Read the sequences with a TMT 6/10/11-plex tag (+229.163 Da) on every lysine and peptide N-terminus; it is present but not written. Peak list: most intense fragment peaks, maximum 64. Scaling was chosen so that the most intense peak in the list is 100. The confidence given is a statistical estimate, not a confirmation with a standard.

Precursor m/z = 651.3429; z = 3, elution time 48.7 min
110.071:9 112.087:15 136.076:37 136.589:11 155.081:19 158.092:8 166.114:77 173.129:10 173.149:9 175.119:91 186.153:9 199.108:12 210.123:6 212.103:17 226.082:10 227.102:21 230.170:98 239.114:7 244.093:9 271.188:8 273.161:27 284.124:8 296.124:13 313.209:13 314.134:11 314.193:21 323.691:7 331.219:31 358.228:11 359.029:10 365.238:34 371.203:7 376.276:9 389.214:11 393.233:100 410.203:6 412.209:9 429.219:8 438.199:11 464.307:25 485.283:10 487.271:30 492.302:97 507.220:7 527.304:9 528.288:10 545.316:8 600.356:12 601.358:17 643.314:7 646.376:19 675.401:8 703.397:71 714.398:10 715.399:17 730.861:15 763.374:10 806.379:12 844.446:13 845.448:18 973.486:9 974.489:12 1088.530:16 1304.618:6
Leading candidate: YVPGGPESIYDVDRR
Estimated probability: 99%
Not ruled out: none
Mods: only the fixed ones; Formula: C84[13C]4H135N22[15N]O27; Calculated monoisotopic mass: 1951.0002 Da; Error: +3.4 ppm; Intensity explained: 75%; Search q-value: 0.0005; Protein match: oligopeptidase A (KIW84_023900, A0A9D5BCB2); Taxon: Pisum sativum
Ion assignments:
110.071 9 ?
112.087 15 imm R-17
136.076 37 imm Y
136.589 11 ?
155.081 19 int(PG)
158.092 8 y1-17
166.114 77 y2^2
173.129 10 ?
173.149 9 ?
175.119 91 y1
186.153 9 ?
199.108 12 int(PE-28)
210.123 6 ?
212.103 17 int(PGG)
226.082 10 ?
227.102 21 int(PE)
230.170 98 intact tag
239.114 7 ?
244.093 9 ?
271.188 8 ?
273.161 27 y4^2
284.124 8 int(GPE)
296.124 13 int(PES-18)
313.209 13 y2-18
314.134 11 int(PES)
314.193 21 y2-17
323.691 7 ?
331.219 31 y2
358.228 11 ?
359.029 10 ?
365.238 34 a1
371.203 7 int(VDR)
376.276 9 ?
389.214 11 ?
393.233 100 b1
410.203 6 ?
412.209 9 y6^2
429.219 8 y3-17
438.199 11 int(PGGPE)
464.307 25 a2
485.283 10 ?
487.271 30 ?
492.302 97 b2
507.220 7 ?
527.304 9 y4-18
528.288 10 y4-17
545.316 8 y4
600.356 12 ?
601.358 17 ?
643.314 7 y5-17
646.376 19 b4
675.401 8 a5
703.397 71 b5
714.398 10 ?
715.399 17 ?
730.861 15 y13^2
763.374 10 ?
806.379 12 y6-17
844.446 13 ?
845.448 18 ?
973.486 9 ?
974.489 12 ?
1088.530 16 ?
1304.618 6 ?

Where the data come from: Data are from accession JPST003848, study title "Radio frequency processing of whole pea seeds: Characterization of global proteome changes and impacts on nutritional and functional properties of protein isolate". Material from Lathyrus oleraceus subsp. oleraceus was analysed. The sample: material: seed protein isolate. Proteins were proteolysed with trypsin. Precursors were fragmented using HCD; instrument: Q Exactive.